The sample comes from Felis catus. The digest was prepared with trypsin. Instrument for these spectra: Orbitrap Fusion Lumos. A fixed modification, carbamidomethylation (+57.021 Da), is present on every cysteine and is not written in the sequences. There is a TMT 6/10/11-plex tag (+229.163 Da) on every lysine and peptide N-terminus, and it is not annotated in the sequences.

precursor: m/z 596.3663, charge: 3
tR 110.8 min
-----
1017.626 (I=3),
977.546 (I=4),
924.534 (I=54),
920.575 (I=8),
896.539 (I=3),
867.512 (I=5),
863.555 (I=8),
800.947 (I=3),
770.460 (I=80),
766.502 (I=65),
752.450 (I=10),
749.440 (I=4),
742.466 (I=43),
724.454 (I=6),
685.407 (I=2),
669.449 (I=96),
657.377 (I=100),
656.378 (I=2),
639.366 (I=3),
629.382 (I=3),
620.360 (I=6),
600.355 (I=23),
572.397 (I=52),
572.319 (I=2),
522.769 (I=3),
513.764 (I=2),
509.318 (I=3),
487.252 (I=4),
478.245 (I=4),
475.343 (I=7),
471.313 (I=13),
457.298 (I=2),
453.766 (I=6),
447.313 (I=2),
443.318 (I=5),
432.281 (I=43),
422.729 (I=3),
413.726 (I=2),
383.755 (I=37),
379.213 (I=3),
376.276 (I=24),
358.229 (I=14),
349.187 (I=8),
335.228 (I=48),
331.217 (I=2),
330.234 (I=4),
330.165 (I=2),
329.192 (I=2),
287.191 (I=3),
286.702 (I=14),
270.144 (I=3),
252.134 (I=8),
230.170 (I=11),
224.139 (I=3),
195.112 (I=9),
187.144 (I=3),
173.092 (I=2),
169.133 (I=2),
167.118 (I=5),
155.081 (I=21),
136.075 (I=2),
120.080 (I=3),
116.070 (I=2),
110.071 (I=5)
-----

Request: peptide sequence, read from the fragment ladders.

Precursor (3+) at m/z 596.3663: neutral mass 1786.077 Da.

y ions, from the C-terminus, starting at water plus a proton (19.018):
y1 376.276: +357.258 = K(+229.16)
y2 475.343: +99.067 = V
y3 572.397: +97.054 = P
y4 669.449: +97.052 = P
y5 766.502: +97.053 = P
y6 863.555: +97.053 = P
y7 920.575: +57.020 = G
y8 1017.626: +97.051 = P
Step from the final y ion to the whole peptide (MH+): 769.46 = a gap of unknown composition

b series | from N-terminus | start H+ (1.007):
b1 287.191: +286.184 = G with the terminal +229.16
b2 358.229: +71.038 = A
b3 471.313: +113.084 = L/I
b4 600.355: +129.042 = E
b5 657.377: +57.022 = G
b6 770.460: +113.083 = L/I
b7 867.512: +97.052 = P
b8 924.534: +57.022 = G

Matched to GALEGLPGPPPPVK, 1786.076 Da calc. The masses do not tell L from I, so that choice is not read from the ladders.

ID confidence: secure
Assignments: internal-PG (155.081), internal-PP-CO (167.118), internal-PP (195.112), tag ion (230.170), internal-PGP (252.134), y3(2+) (286.702), b1 (287.191), a2 (330.234), y4(2+) (335.228), internal-PGPP (349.187), b2 (358.229), y1 (376.276), y5(2+) (383.755), y6(2+) (432.281), a3 (443.318), b3 (471.313), y2 (475.343), y8(2+) (509.318), y3 (572.397), b4 (600.355), a5 (629.382), b5-H2O (639.366), b5 (657.377), y4 (669.449), a6 (742.466), b6-H2O (752.450), y5 (766.502), b6 (770.460), y6 (863.555), b7 (867.512), a8 (896.539), y7 (920.575), b8 (924.534), y8 (1017.626)